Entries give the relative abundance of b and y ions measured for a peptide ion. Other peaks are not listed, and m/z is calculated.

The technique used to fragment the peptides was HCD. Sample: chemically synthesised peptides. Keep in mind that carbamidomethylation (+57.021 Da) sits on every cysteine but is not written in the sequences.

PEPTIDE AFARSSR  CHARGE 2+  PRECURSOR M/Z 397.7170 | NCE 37
620.315 [0.07] b6,
576.321 [0.03] y5,
533.283 [0.09] b5,
505.284 [0.08] y4,
446.251 [0.18] b4,
362.198 [0.17] y6 2+,
349.183 [0.70] y3,
290.150 [0.07] b3,
288.664 [0.22] y5 2+,
262.151 [0.18] y2,
253.146 [0.03] y4 2+,
219.113 [0.75] b2,
175.119 [1.00] y1

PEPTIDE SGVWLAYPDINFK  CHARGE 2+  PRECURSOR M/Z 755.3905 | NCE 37
1363.668 [0.01] b12,
1266.652 [0.02] y10,
1080.572 [0.11] y9,
967.488 [0.28] y8,
896.451 [0.31] y7,
777.393 [0.01] b7,
733.388 [1.00] y6,
636.335 [0.09] y5,
614.330 [0.07] b6,
543.293 [0.14] b5,
521.308 [0.43] y4,
484.248 [0.01] y8 2+,
448.729 [0.01] y7 2+,
430.208 [0.39] b4,
408.224 [0.58] y3,
367.198 [0.02] y6 2+,
294.181 [0.24] y2,
244.129 [0.25] b3,
147.113 [0.11] y1,
145.061 [0.05] b2

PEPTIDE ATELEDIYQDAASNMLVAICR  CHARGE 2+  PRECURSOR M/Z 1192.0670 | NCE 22
1864.863 [0.25] b17,
1611.762 [0.54] y14,
1448.698 [0.18] y13,
1320.640 [0.20] y12,
1205.613 [0.16] y11,
1134.576 [0.20] y10,
1063.539 [0.63] y9,
935.436 [0.14] b8,
772.372 [0.15] b7,
731.423 [0.20] y6,
659.288 [0.14] b6,
618.339 [0.24] y5,
519.271 [1.00] y4,
448.234 [0.14] y3,
335.150 [0.44] y2,
175.119 [0.12] y1

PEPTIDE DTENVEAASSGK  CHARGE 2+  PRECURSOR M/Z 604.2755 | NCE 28
991.469 [0.25] y10,
862.427 [0.46] y9,
748.384 [0.34] y8,
688.278 [0.04] b6,
649.315 [1.00] y7,
559.236 [0.25] b5,
546.762 [0.02] y11 2+,
520.273 [0.36] y6,
496.238 [0.04] y10 2+,
460.167 [0.21] b4,
449.235 [0.20] y5,
378.198 [0.20] y4,
374.695 [0.02] y8 2+,
346.124 [0.09] b3,
291.166 [0.11] y3,
217.082 [0.27] b2,
204.134 [0.07] y2,
147.113 [0.02] y1

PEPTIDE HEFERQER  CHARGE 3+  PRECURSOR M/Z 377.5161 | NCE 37
497.241 [0.34] y7 2+,
432.720 [0.16] y6 2+,
432.220 [0.13] y3,
294.664 [0.31] y4 2+,
267.109 [0.33] b2,
175.119 [1.00] y1

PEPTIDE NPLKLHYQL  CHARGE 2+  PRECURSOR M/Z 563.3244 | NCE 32
914.546 [0.40] y7,
866.488 [0.18] b7,
801.462 [0.68] y6,
703.425 [0.23] b6,
673.367 [0.24] y5,
566.366 [0.11] b5,
560.283 [0.29] y4,
506.303 [1.00] y8 2+,
497.777 [0.32] b8 2+,
433.748 [0.21] b7 2+,
423.224 [0.11] y3,
325.187 [0.30] b3,
260.160 [0.14] y2,
212.103 [0.18] b2,
132.102 [0.20] y1

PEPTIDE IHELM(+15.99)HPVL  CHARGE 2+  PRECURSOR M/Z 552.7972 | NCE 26
991.503 [0.02] y8,
854.444 [0.60] y7,
777.371 [0.38] b6,
725.401 [0.12] y6,
640.312 [0.09] b5,
612.317 [0.05] y5,
496.255 [1.00] y8 2+,
493.277 [0.04] b4,
487.250 [0.78] b8 2+,
465.282 [0.07] y4,
437.716 [0.08] b7 2+,
389.189 [0.10] b6 2+,
380.193 [0.17] b3,
328.223 [0.40] y3,
251.150 [0.62] b2,
231.170 [0.02] y2,
132.102 [0.01] y1

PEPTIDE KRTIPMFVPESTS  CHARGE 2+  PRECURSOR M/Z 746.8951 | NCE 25
1364.688 [0.01] y12,
1286.693 [0.02] b11,
1199.661 [0.06] b10,
994.455 [0.06] y9,
973.565 [1.00] b8,
874.497 [0.12] b7,
766.362 [0.01] y7,
727.428 [0.04] b6,
694.374 [0.13] b12 2+,
643.850 [0.08] b11 2+,
619.293 [0.08] y6,
600.334 [0.10] b10 2+,
596.388 [0.01] b5,
535.813 [0.03] b9 2+,
520.225 [0.94] y5,
499.335 [0.12] b4,
487.286 [0.09] b8 2+,
437.752 [0.03] b7 2+,
423.172 [0.01] y4,
386.251 [0.01] b3,
294.130 [0.03] y3,
285.203 [0.01] b2,
207.098 [0.05] y2

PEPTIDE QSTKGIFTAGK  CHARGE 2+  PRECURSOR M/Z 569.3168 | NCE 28
1009.568 [0.14] y10,
991.521 [0.14] b10,
934.499 [0.09] b9,
922.536 [0.47] y9,
863.462 [0.11] b8,
821.488 [0.25] y8,
693.393 [1.00] y7,
636.372 [0.08] y6,
615.346 [0.05] b6,
523.287 [0.49] y5,
505.287 [0.34] y10 2+,
496.264 [0.12] b10 2+,
461.771 [0.21] y9 2+,
411.248 [0.97] y8 2+,
376.219 [0.29] y4,
317.146 [0.04] b3,
275.171 [0.37] y3,
216.098 [0.24] b2,
204.134 [0.63] y2,
147.113 [0.50] y1

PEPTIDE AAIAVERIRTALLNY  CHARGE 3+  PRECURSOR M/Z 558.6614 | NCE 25
801.970 [0.01] y14 2+,
766.451 [0.12] y13 2+,
746.952 [1.00] b14 2+,
709.909 [0.12] y12 2+,
689.930 [0.62] b13 2+,
674.391 [0.03] y11 2+,
633.388 [0.35] b12 2+,
624.857 [0.01] y10 2+,
576.846 [0.03] b11 2+,
541.327 [0.01] b10 2+,
522.292 [0.01] y4,
490.804 [0.01] b9 2+,
426.271 [0.01] b5,
409.208 [0.01] y3,
327.203 [0.01] b4,
296.124 [0.11] y2,
256.166 [0.03] b3,
182.081 [0.31] y1,
143.081 [0.07] b2

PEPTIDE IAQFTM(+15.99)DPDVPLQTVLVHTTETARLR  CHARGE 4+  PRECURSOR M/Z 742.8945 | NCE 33
1134.514 [0.08] b10,
1073.603 [0.19] y19 2+,
1035.445 [0.10] b9,
967.563 [0.14] y17 2+,
947.527 [0.11] y8,
918.029 [1.00] y16 2+,
869.502 [0.30] y15 2+,
846.479 [0.07] y7,
823.365 [0.20] b7,
812.960 [0.73] y14 2+,
803.425 [0.04] y21 3+,
748.931 [0.78] y13 2+,
708.339 [0.06] b6,
698.407 [0.31] y12 2+,
648.873 [0.35] y11 2+,
616.389 [0.06] y5,
612.355 [0.07] y16 3+,
592.331 [0.31] y10 2+,
542.797 [0.23] y9 2+,
460.255 [0.07] b4,
313.187 [0.27] b3,
288.203 [0.06] y2,
185.128 [0.19] b2,
175.119 [0.47] y1

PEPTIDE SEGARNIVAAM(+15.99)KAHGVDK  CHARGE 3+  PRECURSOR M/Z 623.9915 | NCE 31
1116.547 [0.12] b11,
1043.530 [0.29] y10,
972.493 [0.22] y9,
969.511 [0.44] b10,
901.456 [0.21] y8,
898.474 [0.49] b9,
862.431 [0.47] b17 2+,
827.446 [0.83] y16 2+,
827.437 [0.83] b8,
804.917 [0.39] b16 2+,
754.421 [0.54] y7,
728.369 [1.00] b7,
726.872 [0.18] b14 2+,
658.343 [0.23] b13 2+,
626.326 [0.82] y6,
615.284 [0.43] b6,
571.803 [0.06] y11 2+,
555.289 [0.56] y5,
522.269 [0.19] y10 2+,
486.750 [0.26] y9 2+,
485.259 [0.08] b10 2+,
451.232 [0.22] y8 2+,
449.741 [0.19] b9 2+,
418.230 [0.41] y4,
414.222 [0.21] b8 2+,
377.714 [0.10] y7 2+,
364.688 [0.47] b7 2+,
361.208 [0.12] y3,
308.146 [0.06] b6 2+,
274.103 [0.26] b3,
262.140 [0.60] y2,
217.082 [0.39] b2,
147.113 [0.70] y1

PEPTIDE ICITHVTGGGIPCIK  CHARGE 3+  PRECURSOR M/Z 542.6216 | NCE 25
1239.651 [0.01] y12,
1138.604 [0.01] y11,
1109.577 [0.03] b11,
1001.545 [0.04] y10,
996.493 [0.15] b10,
939.472 [0.01] b9,
902.476 [0.25] y9,
882.450 [0.02] b8,
825.429 [0.02] b7,
801.429 [0.22] y8,
756.887 [1.00] y14 2+,
744.407 [0.06] y7,
740.376 [0.01] b14 2+,
724.381 [0.05] b6,
687.386 [0.04] y6,
683.834 [0.01] b13 2+,
676.871 [0.79] y13 2+,
630.364 [0.01] y5,
625.313 [0.14] b5,
620.329 [0.16] y12 2+,
603.819 [0.01] b12 2+,
569.805 [0.12] y11 2+,
555.292 [0.04] b11 2+,
517.280 [0.52] y4,
501.276 [0.02] y10 2+,
498.750 [0.08] b10 2+,
488.254 [0.01] b4,
470.239 [0.03] b9 2+,
451.742 [0.04] y9 2+,
441.729 [0.03] b8 2+,
420.228 [0.01] y3,
413.218 [0.14] b7 2+,
401.218 [0.01] y8 2+,
387.206 [0.02] b3,
372.707 [0.01] y7 2+,
362.694 [0.13] b6 2+,
344.197 [0.01] y6 2+,
315.686 [0.01] y5 2+,
313.160 [0.09] b5 2+,
274.122 [0.31] b2,
260.197 [0.01] y2,
259.144 [0.06] y4 2+,
147.113 [0.03] y1